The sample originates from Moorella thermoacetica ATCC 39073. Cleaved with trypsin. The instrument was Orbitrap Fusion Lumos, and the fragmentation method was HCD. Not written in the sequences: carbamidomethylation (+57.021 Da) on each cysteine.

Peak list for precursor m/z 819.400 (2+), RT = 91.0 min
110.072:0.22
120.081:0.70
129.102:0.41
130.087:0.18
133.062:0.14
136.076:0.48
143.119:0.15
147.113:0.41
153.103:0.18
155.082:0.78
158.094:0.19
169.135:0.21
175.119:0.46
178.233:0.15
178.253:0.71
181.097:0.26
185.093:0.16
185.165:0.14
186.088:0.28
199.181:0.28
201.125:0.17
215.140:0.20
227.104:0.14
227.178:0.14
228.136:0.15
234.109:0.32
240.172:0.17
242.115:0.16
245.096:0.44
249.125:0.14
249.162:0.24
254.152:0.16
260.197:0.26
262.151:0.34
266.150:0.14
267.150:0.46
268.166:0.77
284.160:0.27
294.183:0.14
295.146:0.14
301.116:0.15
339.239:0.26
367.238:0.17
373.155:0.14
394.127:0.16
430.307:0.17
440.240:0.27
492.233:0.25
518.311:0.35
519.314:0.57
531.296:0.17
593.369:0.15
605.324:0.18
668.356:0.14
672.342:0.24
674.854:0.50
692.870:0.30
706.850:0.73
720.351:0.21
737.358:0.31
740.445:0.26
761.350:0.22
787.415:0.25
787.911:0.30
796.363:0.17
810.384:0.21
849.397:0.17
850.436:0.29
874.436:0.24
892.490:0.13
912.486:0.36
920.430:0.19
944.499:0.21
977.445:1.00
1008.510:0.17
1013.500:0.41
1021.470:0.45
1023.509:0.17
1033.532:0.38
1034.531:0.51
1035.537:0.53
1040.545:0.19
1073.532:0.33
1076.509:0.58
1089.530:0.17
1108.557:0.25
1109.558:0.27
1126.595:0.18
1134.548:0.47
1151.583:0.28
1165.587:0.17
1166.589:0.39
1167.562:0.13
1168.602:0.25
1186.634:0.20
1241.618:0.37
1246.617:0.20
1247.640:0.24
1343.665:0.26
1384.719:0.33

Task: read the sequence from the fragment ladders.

From precursor m/z 819.400 and charge 2+, the neutral mass comes to 1636.785 Da.

From the C-terminus, the y series, with water plus one proton (19.018) as its origin:
y1 147.113: +128.095 = K
y? 492.233: +345.120 = an open gap
y? 605.324: +113.091 = L/I
y? 720.351: +115.027 = D
y? 849.397: +129.046 = E
y? 920.430: +71.033 = A
y? 977.445: +57.015 = G
y? 1076.509: +99.064 = V
y? 1246.617: +170.108 = a gap that could be A + V, or G + L/I
y? 1343.665: +97.048 = P
Taking the last y ion from MH+ leaves 294.13 = perhaps F + F

b-ion ladder, read starting at the N-terminus, from a single proton (1.007):
b2 295.146: +294.139 = perhaps F + F
b? 1247.640: +952.494 = an open gap
The last b ion falls 372.14 short of MH+ minus water, which corresponds to perhaps W + W

The complement of y 492.233 lies 101.07 from b 1247.640: T
The complement of y 147.113 lies 244.05 from b 1247.640: an open gap

That gives [294.139 Da]P[170.108 Da]VGAEDLT[244.05 Da]K; these steps do not settle the rest. L stands for leucine or isoleucine, which have the same mass.

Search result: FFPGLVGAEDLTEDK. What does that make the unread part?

Gap 294.139 -> FF (294.137)
Gap 170.108 -> GL (170.106)
Gap 244.05 -> ED (244.070)
Calculated mass 1636.798 Da; observed 1636.785 Da.

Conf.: 90%
Ions assigned:
120.081,imm. F
129.102,y1-18
130.087,y1-17
147.113,y1
267.150,a2
295.146,b2
492.233,y4
605.324,y5
672.342,y13^2+
720.351,y6
737.358,y14-17^2+
849.397,y7
920.430,y8
977.445,y9
1076.509,y10
1246.617,y12
1247.640,b12
1343.665,y13